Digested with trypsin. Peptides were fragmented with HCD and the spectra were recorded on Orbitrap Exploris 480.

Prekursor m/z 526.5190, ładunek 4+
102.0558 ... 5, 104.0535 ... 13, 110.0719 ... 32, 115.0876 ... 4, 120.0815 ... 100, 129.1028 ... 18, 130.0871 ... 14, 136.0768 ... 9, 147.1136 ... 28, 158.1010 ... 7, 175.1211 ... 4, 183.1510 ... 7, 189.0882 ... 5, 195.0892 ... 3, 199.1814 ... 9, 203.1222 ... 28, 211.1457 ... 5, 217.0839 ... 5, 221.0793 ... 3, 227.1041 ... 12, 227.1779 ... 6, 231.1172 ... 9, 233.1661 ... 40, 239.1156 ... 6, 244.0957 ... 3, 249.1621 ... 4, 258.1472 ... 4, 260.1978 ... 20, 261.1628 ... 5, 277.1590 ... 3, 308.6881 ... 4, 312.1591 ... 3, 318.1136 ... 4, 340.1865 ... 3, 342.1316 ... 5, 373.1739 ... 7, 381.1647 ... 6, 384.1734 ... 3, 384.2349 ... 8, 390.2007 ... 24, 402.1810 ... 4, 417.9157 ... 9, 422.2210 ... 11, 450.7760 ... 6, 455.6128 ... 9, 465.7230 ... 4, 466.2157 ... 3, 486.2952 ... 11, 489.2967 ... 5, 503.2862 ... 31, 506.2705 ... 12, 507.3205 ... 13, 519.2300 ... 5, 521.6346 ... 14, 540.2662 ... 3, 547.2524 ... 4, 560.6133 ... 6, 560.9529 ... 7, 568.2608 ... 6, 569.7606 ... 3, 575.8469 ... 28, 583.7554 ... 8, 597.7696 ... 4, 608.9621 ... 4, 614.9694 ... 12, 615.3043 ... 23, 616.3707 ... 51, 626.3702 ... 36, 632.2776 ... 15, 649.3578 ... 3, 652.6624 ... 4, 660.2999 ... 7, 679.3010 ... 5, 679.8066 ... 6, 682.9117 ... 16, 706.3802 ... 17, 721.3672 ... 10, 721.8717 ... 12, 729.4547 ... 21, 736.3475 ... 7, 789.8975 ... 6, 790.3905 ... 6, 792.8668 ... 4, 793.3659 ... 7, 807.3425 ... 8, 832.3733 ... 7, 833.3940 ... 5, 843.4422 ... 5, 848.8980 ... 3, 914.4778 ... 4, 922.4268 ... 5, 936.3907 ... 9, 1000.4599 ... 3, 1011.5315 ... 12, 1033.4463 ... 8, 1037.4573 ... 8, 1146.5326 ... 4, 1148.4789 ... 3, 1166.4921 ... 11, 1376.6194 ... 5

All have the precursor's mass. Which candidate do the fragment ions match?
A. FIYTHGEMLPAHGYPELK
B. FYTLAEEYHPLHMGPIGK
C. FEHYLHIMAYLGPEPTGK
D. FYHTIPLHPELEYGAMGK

Selected: A, FIYTHGEMLPAHGYPELK. Totals of matched b and y ions: 17 for A, 3 for B, 2 for C and 3 for D.

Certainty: firm, 99%
Ions assigned: 120.0815 -> imm F | 233.1661 -> a2 | 110.0719 -> imm H | 147.1136 -> y1 | 615.3043 -> y16^3+ iso1 | 260.1978 -> y2 | 129.1028 -> y1-H2O | 706.3802 -> y6 | 130.0871 -> y1-NH3 | 104.0535 -> imm M | 614.9694 -> y16^3+ | 506.2705 -> y9^2+ | 721.8717 -> y13^2+ iso1 | 1011.5315 -> y9 | 486.2952 -> y4 | 422.2210 -> y7^2+ | 721.3672 -> y13^2+ | 136.0768 -> imm Y | 560.9529 -> y15^3+ iso1 | 560.6133 -> y15^3+ | 789.8975 -> y14^2+ | 843.4422 -> y7 | 922.4268 -> b16^2+ | 261.1628 -> b2 | 102.0558 -> imm E | 914.4778 -> y8 | 652.6624 -> y17^3+ | 402.1810 -> internal-YTH | 318.1136 -> internal-GEM | 848.8980 -> b15-H2O^2+ | 649.3578 -> y5 | 340.1865 -> internal-PEL